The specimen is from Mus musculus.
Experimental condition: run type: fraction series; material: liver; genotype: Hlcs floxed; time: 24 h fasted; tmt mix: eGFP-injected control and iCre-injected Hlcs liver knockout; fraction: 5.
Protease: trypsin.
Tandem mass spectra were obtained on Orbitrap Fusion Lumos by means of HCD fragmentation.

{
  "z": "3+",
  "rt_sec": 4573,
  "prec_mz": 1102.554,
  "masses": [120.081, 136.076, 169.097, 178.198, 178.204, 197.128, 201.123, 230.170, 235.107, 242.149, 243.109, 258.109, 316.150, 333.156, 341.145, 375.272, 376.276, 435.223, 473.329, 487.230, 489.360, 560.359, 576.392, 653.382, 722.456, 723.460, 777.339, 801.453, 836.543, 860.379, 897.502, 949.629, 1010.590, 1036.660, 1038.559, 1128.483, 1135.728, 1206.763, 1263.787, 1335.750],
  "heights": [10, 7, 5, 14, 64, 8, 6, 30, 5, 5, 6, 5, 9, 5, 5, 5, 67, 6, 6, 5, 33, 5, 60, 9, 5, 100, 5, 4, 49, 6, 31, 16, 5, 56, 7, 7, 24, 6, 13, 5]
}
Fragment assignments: y1 376.276, y2 489.360, y3 576.392, y4 723.460, y5 836.543, y6 949.629, y7 1036.660, y8 1135.728, y9 1206.763, y10 1263.787, b2 201.123, b3 316.150, b7 777.339, b10 1128.483, b8-H2O 860.379, internal-FS 235.107, internal-NQ 243.109, internal-QE 258.109, internal-FGQ 333.156, immonium F 120.081, immonium Y 136.076, intact tag 230.170
Call: LSDFGQETSYIEDNSNQNGAVSLIFSLK(+229.16)
Match confidence: very high
Mods: a TMT 6/10/11-plex tag on K28 | Share of listed intensity explained: 73% | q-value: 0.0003